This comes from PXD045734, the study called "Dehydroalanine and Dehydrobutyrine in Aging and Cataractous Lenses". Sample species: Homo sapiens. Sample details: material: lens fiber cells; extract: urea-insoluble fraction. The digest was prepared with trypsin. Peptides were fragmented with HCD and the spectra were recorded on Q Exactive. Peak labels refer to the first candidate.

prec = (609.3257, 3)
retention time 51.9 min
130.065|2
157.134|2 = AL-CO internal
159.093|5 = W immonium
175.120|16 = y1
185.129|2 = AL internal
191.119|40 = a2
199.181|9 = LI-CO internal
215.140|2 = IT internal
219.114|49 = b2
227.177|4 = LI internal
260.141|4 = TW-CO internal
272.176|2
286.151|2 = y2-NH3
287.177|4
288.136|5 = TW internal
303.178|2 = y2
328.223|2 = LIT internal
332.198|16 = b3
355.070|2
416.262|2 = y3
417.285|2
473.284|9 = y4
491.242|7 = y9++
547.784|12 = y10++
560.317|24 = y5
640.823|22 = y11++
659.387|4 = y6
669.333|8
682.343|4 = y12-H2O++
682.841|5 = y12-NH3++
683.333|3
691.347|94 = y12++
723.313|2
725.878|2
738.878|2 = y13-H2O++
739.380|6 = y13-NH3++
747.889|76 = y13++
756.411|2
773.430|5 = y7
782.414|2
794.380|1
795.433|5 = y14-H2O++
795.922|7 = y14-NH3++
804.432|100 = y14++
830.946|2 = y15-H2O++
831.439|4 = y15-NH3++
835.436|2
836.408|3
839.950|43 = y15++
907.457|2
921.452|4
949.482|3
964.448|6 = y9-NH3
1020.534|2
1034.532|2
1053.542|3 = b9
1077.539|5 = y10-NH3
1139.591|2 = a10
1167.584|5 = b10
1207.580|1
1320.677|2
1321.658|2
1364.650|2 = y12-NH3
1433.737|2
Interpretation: FALITWIGENVSGLQR, carrying a sodium ion in place of a proton (+21.982 Da) at an undetermined site [90%]
Taxon: Homo sapiens
Observed mass: 1824.955 Da